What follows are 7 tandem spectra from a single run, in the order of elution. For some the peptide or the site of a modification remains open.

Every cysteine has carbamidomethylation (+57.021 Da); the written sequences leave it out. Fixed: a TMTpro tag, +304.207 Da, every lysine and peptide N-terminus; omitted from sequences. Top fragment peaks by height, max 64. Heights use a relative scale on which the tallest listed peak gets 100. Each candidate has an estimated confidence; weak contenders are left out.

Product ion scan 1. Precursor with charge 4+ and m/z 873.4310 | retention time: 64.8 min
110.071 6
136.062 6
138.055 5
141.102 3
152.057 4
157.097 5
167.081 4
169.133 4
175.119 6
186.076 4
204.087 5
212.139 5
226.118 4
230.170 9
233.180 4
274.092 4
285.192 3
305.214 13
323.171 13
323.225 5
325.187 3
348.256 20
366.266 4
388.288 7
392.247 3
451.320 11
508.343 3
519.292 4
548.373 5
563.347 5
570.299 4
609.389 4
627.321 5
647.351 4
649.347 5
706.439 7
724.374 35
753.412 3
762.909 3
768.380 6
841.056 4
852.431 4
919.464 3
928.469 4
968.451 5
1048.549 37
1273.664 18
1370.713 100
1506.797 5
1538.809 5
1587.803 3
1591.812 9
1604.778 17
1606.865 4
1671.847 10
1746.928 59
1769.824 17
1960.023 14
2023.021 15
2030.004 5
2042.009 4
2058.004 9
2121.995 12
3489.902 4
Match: ANSVQASRPAPASM[Oxidation]PS[Phospho]PAPPQPVQPGPPGGSR, low; ANS[Phospho]VQASRPAPASM[Oxidation]PSPAPPQPVQPGPPGGSR, very low; ANSVQASRPAPAS[Phospho]M[Oxidation]PSPAPPQPVQPGPPGGSR, very low; ANSVQAS[Phospho]RPAPASM[Oxidation]PSPAPPQPVQPGPPGGSR, very low
The fragments leave the site open.
Peak labels for the first candidate:
110.071 6 ?
136.062 6 ?
138.055 5 ?
141.102 3 ?
152.057 4 ?
157.097 5 ?
167.081 4 ?
169.133 4 ?
175.119 6 y1
186.076 4 ?
204.087 5 ?
212.139 5 ?
226.118 4 PQ internal
230.170 9 ?
233.180 4 ?
274.092 4 ?
285.192 3 ?
305.214 13 intact tag
323.171 13 PPQ internal
323.225 5 ?
325.187 3 QPV internal
348.256 20 a1
366.266 4 ?
388.288 7 ?
392.247 3 ?
451.320 11 ?
508.343 3 ?
519.292 4 PPQPV internal
548.373 5 ?
563.347 5 ?
570.299 4 y6
609.389 4 ?
627.321 5 y7
647.351 4 PPQPVQ internal
649.347 5 ?
706.439 7 ?
724.374 35 y8
753.412 3 ?
762.909 3 b13-NH3^2+
768.380 6 ?
841.056 4 ?
852.431 4 y9
919.464 3 ?
928.469 4 ?
968.451 5 b16-NH3^2+
1048.549 37 y11
1273.664 18 y13
1370.713 100 y14
1506.797 5 ?
1538.809 5 y16
1587.803 3 ?
1591.812 9 ?
1604.778 17 ?
1606.865 4 ?
1671.847 10 b14-NH3
1746.928 59 ?
1769.824 17 ?
1960.023 14 ?
2023.021 15 b18-H3PO4
2030.004 5 ?
2042.009 4 ?
2058.004 9 ?
2121.995 12 ?
3489.902 4 ?

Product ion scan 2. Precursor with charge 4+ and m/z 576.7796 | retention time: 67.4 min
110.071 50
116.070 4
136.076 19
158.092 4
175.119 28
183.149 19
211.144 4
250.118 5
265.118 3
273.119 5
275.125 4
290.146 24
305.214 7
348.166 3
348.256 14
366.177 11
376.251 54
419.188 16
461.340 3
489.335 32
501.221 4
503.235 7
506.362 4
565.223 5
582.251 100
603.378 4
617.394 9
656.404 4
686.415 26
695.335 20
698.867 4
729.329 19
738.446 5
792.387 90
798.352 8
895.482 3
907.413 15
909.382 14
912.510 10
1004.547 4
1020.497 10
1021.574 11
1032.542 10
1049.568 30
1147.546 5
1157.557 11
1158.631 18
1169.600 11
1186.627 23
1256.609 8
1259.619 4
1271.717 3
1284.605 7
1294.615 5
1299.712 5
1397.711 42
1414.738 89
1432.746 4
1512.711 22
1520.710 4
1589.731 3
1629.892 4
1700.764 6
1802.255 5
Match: ALQS[Phospho]PEHHIDPIYEDR, high
Stretches of unproven order: P5-E6
Peak labels:
110.071 50 imm. H
116.070 4 ?
136.076 19 imm. Y
158.092 4 y1-NH3
175.119 28 y1
183.149 19 PI-CO internal
211.144 4 PI internal
250.118 5 ?
265.118 3 ?
273.119 5 y2-NH3
275.125 4 HH internal
290.146 24 y2
305.214 7 intact tag
348.166 3 ?
348.256 14 a1
366.177 11 HID internal
376.251 54 b1
419.188 16 y3
461.340 3 a2
489.335 32 b2
501.221 4 PEHH internal
503.235 7 HHID internal
506.362 4 ?
565.223 5 y4-NH3
582.251 100 y4
603.378 4 ?
617.394 9 b3
656.404 4 ?
686.415 26 b4-H3PO4
695.335 20 y5
698.867 4 ?
729.329 19 PEHHID internal
738.446 5 ?
792.387 90 y6
798.352 8 ?
895.482 3 ?
907.413 15 y7
909.382 14 ?
912.510 10 b6-H3PO4
1004.547 4 ?
1020.497 10 y8
1021.574 11 ?
1032.542 10 ?
1049.568 30 b7-H3PO4
1147.546 5 b7
1157.557 11 y9
1158.631 18 ?
1169.600 11 ?
1186.627 23 b8-H3PO4
1256.609 8 a8
1259.619 4 ?
1271.717 3 ?
1284.605 7 b8
1294.615 5 y10
1299.712 5 b9-H3PO4
1397.711 42 ?
1414.738 89 b10-H3PO4
1432.746 4 ?
1512.711 22 b10
1520.710 4 y12
1589.731 3 y13-H3PO4
1629.892 4 ?
1700.764 6 ?
1802.255 5 ?

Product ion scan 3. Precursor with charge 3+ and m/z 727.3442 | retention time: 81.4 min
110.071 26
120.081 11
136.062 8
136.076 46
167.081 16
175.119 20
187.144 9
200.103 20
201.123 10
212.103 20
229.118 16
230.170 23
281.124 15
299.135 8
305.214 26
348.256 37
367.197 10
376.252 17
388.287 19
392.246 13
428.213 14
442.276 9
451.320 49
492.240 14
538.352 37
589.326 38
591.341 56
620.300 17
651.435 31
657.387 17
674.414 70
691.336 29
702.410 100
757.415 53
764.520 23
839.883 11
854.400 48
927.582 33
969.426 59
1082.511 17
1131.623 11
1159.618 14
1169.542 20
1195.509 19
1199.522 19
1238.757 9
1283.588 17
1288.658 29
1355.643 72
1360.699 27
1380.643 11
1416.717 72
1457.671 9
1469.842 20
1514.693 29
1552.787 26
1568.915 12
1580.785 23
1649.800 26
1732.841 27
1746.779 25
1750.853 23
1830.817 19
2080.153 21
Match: SQS[Phospho]LPNSLDYAQTSER, high
Stretches of unproven order: Q2-L4, T13-E15
Peak labels:
110.071 26 ?
120.081 11 ?
136.062 8 ?
136.076 46 imm. Y
167.081 16 ?
175.119 20 y1
187.144 9 ?
200.103 20 ?
201.123 10 ?
212.103 20 ?
229.118 16 ?
230.170 23 ?
281.124 15 PNS-H2O internal
299.135 8 PNS internal
305.214 26 intact tag
348.256 37 ?
367.197 10 ?
376.252 17 ?
388.287 19 ?
392.246 13 b1
428.213 14 ?
442.276 9 ?
451.320 49 ?
492.240 14 y4
538.352 37 ?
589.326 38 b3-H3PO4
591.341 56 ?
620.300 17 y5
651.435 31 ?
657.387 17 ?
674.414 70 ?
691.336 29 y6
702.410 100 b4-H3PO4
757.415 53 ?
764.520 23 ?
839.883 11 ?
854.400 48 y7
927.582 33 ?
969.426 59 y8
1082.511 17 y9
1131.623 11 ?
1159.618 14 ?
1169.542 20 y10
1195.509 19 ?
1199.522 19 ?
1238.757 9 ?
1283.588 17 y11
1288.658 29 ?
1355.643 72 ?
1360.699 27 ?
1380.643 11 y12
1416.717 72 ?
1457.671 9 ?
1469.842 20 ?
1514.693 29 ?
1552.787 26 ?
1568.915 12 ?
1580.785 23 ?
1649.800 26 ?
1732.841 27 ?
1746.779 25 ?
1750.853 23 ?
1830.817 19 ?
2080.153 21 ?

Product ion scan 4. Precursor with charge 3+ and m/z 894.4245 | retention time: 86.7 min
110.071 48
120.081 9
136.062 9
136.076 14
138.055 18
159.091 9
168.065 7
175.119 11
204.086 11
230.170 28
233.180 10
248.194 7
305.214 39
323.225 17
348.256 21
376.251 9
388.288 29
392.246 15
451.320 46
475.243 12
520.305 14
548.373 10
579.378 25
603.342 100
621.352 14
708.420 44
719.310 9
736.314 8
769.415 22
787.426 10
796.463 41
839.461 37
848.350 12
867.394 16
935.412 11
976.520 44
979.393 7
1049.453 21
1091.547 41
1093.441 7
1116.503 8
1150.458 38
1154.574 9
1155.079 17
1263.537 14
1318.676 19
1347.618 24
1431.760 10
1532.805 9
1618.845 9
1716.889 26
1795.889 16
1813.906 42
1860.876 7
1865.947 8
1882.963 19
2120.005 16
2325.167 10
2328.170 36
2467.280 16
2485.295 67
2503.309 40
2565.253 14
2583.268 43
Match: SQT[Phospho]PS[Phospho]PSTLNIDHMEQK, low; SQTPS[Phospho]PS[Phospho]TLNIDHMEQK, very low; SQT[Phospho]PSPS[Phospho]TLNIDHMEQK, very low
The fragments leave the site open.
Peak labels for the first candidate:
110.071 48 imm. H
120.081 9 ?
136.062 9 ?
136.076 14 ?
138.055 18 ?
159.091 9 ?
168.065 7 ?
175.119 11 ?
204.086 11 ?
230.170 28 ?
233.180 10 ?
248.194 7 ?
305.214 39 intact tag
323.225 17 ?
348.256 21 ?
376.251 9 ?
388.288 29 ?
392.246 15 b1
451.320 46 y1
475.243 12 ?
520.305 14 b2
548.373 10 ?
579.378 25 y2
603.342 100 b3-H3PO4
621.352 14 ?
708.420 44 y3
719.310 9 ?
736.314 8 ?
769.415 22 ?
787.426 10 ?
796.463 41 ?
839.461 37 y4
848.350 12 ?
867.394 16 b5-H3PO4
935.412 11 ?
976.520 44 y5
979.393 7 ?
1049.453 21 ?
1091.547 41 y6
1093.441 7 ?
1116.503 8 ?
1150.458 38 ?
1154.574 9 ?
1155.079 17 ?
1263.537 14 ?
1318.676 19 y8
1347.618 24 ?
1431.760 10 y9
1532.805 9 y10
1618.845 9 ?
1716.889 26 y12
1795.889 16 ?
1813.906 42 ?
1860.876 7 ?
1865.947 8 ?
1882.963 19 y14-H3PO4
2120.005 16 ?
2325.167 10 ?
2328.170 36 ?
2467.280 16 ?
2485.295 67 ?
2503.309 40 ?
2565.253 14 ?
2583.268 43 ?

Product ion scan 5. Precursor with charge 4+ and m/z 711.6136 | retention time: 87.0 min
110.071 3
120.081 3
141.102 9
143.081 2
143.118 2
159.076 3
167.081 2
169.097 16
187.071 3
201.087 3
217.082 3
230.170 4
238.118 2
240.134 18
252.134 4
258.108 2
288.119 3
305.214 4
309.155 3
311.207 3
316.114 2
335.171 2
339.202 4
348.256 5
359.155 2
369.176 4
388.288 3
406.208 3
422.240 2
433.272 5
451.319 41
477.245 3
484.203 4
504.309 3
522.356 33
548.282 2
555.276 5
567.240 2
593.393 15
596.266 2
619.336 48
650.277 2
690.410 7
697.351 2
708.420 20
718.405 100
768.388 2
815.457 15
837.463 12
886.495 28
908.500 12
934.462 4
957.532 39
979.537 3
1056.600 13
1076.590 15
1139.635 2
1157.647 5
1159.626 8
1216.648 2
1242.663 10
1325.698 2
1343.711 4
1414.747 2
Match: QADVPAAVTDAAATT[Phospho]PAAEDAAK, fairly high; QADVPAAVTDAAAT[Phospho]TPAAEDAAK, very low
The fragments leave the site open.
Stretches of unproven order: D10-A11, A13-T15
Peak labels for the first candidate:
110.071 3 ?
120.081 3 ?
141.102 9 PA-CO internal
143.081 2 AA internal
143.118 2 ?
159.076 3 AD-CO internal
167.081 2 ?
169.097 16 PA internal
187.071 3 AD internal
201.087 3 AE internal
217.082 3 TD internal
230.170 4 ?
238.118 2 ?
240.134 18 PAA internal
252.134 4 ?
258.108 2 DAA internal
288.119 3 TDA internal
305.214 4 intact tag
309.155 3 ?
311.207 3 ?
316.114 2 AED internal
335.171 2 ?
339.202 4 VPAA internal
348.256 5 ?
359.155 2 TDAA internal
369.176 4 PAAE internal
388.288 3 ?
406.208 3 ?
422.240 2 ?
433.272 5 b1
451.319 41 y1
477.245 3 ?
484.203 4 PAAED internal
504.309 3 b2
522.356 33 y2
548.282 2 ?
555.276 5 PAAVTD internal
567.240 2 ?
593.393 15 y3
596.266 2 ?
619.336 48 b3
650.277 2 ?
690.410 7 y4-H2O
697.351 2 ?
708.420 20 y4
718.405 100 b4
768.388 2 ?
815.457 15 b5
837.463 12 y5
886.495 28 b6
908.500 12 y6
934.462 4 ?
957.532 39 b7
979.537 3 y7
1056.600 13 b8
1076.590 15 y8
1139.635 2 b9-H2O
1157.647 5 b9
1159.626 8 y9-H3PO4
1216.648 2 ?
1242.663 10 ?
1325.698 2 b11-H2O
1343.711 4 b11
1414.747 2 b12

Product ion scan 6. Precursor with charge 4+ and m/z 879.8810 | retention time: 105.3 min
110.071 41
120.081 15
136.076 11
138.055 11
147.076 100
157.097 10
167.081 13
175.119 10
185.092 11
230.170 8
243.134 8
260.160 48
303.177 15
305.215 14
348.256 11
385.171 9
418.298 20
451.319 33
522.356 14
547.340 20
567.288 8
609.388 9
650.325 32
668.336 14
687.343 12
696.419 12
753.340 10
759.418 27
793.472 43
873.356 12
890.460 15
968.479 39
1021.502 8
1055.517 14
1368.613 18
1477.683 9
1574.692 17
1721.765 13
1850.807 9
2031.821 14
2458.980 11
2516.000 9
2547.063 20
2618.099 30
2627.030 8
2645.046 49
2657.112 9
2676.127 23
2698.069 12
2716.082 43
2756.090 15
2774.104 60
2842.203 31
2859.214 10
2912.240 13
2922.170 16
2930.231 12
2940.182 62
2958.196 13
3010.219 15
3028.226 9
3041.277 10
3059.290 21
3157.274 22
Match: IEPDMMSMEHS[Phospho]FETASHDGEAGPSAEVLQ, medium; IEPDMMSMEHSFETAS[Phospho]HDGEAGPSAEVLQ, very low; IEPDMMSMEHSFET[Phospho]ASHDGEAGPSAEVLQ, very low
The fragments leave the site open.
Peak labels for the first candidate:
110.071 41 imm. H
120.081 15 imm. F
136.076 11 ?
138.055 11 ?
147.076 100 y1
157.097 10 PS-CO internal
167.081 13 PS-H2O internal
175.119 10 ?
185.092 11 PS internal
230.170 8 ?
243.134 8 y2-NH3
260.160 48 y2
303.177 15 ?
305.215 14 intact tag
348.256 11 ?
385.171 9 PSAE internal
418.298 20 b1
451.319 33 ?
522.356 14 ?
547.340 20 b2
567.288 8 ?
609.388 9 ?
650.325 32 ?
668.336 14 ?
687.343 12 ?
696.419 12 ?
753.340 10 b10^2+
759.418 27 b4
793.472 43 ?
873.356 12 ?
890.460 15 b5
968.479 39 ?
1021.502 8 b6
1055.517 14 ?
1368.613 18 b9
1477.683 9 ?
1574.692 17 b11-H3PO4
1721.765 13 b12-H3PO4
1850.807 9 b13-H3PO4
2031.821 14 b14-H2O
2458.980 11 ?
2516.000 9 ?
2547.063 20 ?
2618.099 30 ?
2627.030 8 y24
2645.046 49 ?
2657.112 9 ?
2676.127 23 b22-H3PO4
2698.069 12 ?
2716.082 43 ?
2756.090 15 b22-H2O
2774.104 60 b22
2842.203 31 ?
2859.214 10 ?
2912.240 13 ?
2922.170 16 ?
2930.231 12 ?
2940.182 62 b24-H2O
2958.196 13 b24
3010.219 15 ?
3028.226 9 ?
3041.277 10 ?
3059.290 21 ?
3157.274 22 ?

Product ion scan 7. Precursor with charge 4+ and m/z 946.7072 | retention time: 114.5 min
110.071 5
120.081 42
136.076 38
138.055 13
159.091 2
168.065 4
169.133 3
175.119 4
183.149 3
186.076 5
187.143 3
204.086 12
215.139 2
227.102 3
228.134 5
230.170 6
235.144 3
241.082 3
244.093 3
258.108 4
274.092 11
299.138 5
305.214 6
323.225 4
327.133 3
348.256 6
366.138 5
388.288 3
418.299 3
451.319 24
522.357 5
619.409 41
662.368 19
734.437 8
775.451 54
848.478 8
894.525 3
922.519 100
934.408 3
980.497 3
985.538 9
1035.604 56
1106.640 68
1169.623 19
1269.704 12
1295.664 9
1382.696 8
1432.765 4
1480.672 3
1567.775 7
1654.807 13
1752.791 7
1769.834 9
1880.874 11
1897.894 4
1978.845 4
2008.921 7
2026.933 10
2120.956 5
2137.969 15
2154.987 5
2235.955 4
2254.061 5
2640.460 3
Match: ELDLFLAYYVQEQDSGQSGS[Phospho]PSHNDPAK, fairly high; ELDLFLAYYVQEQDSGQS[Phospho]GSPSHNDPAK, very low
The fragments leave the site open.
Stretches of unproven order: E1-D3, V10-Q13, S15-Q17, S18-S20, P21-S22
Peak labels for the first candidate:
110.071 5 imm. H
120.081 42 imm. F
136.076 38 imm. Y
138.055 13 ?
159.091 2 ?
168.065 4 ?
169.133 3 ?
175.119 4 ?
183.149 3 ?
186.076 5 ?
187.143 3 ?
204.086 12 ?
215.139 2 ?
227.102 3 ?
228.134 5 VQ internal
230.170 6 ?
235.144 3 ?
241.082 3 ?
244.093 3 QD internal
258.108 4 QE internal
274.092 11 ?
299.138 5 YY-CO internal
305.214 6 intact tag
323.225 4 ?
327.133 3 YY internal
348.256 6 ?
366.138 5 ?
388.288 3 ?
418.299 3 ?
451.319 24 y1
522.357 5 y2
619.409 41 y3
662.368 19 b3
734.437 8 y4
775.451 54 b4
848.478 8 y5
894.525 3 a5
922.519 100 b5
934.408 3 y15^2+
980.497 3 ?
985.538 9 y6
1035.604 56 b6
1106.640 68 b7
1169.623 19 y8
1269.704 12 b8
1295.664 9 y10-H3PO4
1382.696 8 y11-H3PO4
1432.765 4 b9
1480.672 3 y11
1567.775 7 y13-H3PO4
1654.807 13 y14-H3PO4
1752.791 7 y14
1769.834 9 y15-H3PO4
1880.874 11 ?
1897.894 4 y16-H3PO4
1978.845 4 y16-NH3
2008.921 7 ?
2026.933 10 y17-H3PO4
2120.956 5 ?
2137.969 15 ?
2154.987 5 y18-H3PO4
2235.955 4 y18-NH3
2254.061 5 y19-H3PO4
2640.460 3 ?

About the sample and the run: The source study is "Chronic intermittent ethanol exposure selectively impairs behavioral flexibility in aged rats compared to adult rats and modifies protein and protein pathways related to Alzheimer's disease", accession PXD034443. Organism: Rattus norvegicus. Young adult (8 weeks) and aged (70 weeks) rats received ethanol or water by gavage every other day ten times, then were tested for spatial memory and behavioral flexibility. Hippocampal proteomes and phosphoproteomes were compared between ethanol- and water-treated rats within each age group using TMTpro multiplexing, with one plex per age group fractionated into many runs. Experimental condition: material: hippocampus; time: aged (70 weeks old at start); extract: phosphopeptide enrichment; tmt mix: ethanol gavage and water gavage rats; fraction: 5. The protease here was trypsin. The instrument was Q Exactive HF.